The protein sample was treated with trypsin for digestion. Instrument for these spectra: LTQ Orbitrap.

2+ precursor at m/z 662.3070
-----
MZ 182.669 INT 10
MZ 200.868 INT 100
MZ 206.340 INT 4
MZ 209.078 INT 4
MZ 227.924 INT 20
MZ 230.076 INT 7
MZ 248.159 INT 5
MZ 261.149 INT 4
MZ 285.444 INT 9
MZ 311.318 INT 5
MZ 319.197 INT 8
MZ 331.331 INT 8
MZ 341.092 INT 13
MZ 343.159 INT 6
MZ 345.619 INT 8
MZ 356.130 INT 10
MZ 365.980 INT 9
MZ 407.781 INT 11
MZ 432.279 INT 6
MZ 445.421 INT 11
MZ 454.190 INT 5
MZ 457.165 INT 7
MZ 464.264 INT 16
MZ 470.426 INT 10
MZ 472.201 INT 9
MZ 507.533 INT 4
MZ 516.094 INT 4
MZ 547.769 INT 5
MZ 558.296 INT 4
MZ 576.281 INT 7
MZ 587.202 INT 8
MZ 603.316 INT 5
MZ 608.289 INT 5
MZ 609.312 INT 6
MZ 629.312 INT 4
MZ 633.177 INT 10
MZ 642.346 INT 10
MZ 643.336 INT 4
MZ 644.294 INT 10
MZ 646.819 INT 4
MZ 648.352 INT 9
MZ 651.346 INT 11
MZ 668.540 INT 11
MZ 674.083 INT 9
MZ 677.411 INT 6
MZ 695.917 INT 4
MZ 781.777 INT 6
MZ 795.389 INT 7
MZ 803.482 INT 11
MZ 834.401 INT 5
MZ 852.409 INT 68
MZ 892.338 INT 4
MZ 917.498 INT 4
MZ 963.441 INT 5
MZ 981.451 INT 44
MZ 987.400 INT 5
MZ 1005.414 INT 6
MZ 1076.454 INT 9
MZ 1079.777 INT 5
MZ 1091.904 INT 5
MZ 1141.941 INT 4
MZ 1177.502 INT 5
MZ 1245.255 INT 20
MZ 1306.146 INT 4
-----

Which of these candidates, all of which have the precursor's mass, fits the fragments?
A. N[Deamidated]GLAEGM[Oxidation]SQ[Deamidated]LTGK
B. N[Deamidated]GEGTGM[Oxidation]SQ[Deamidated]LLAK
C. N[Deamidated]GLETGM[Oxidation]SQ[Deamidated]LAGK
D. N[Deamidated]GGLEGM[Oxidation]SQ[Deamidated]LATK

Final answer: D, N[Deamidated]GGLEGM[Oxidation]SQ[Deamidated]LATK. How many b and y ions match? 2 for A, 2 for B, 2 for C and 16 for D.

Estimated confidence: high, 98%
Labelled peaks: 230.076 = b_3+; 248.159 = y_2+; 319.197 = y_3+; 343.159 = b_4+; 432.279 = y_4+; 454.190 = b_5-H2O+; 472.201 = b_5+; 547.769 = y_10++; 576.281 = y_11++; 648.352 = y_6+; 795.389 = y_7+; 834.401 = y_8-H2O+; 852.409 = y_8+; 892.338 = b_9+; 963.441 = y_9-H2O+; 981.451 = y_9+; 987.400 = b_10-H2O+; 1005.414 = b_10+; 1076.454 = b_11+; 1177.502 = b_12+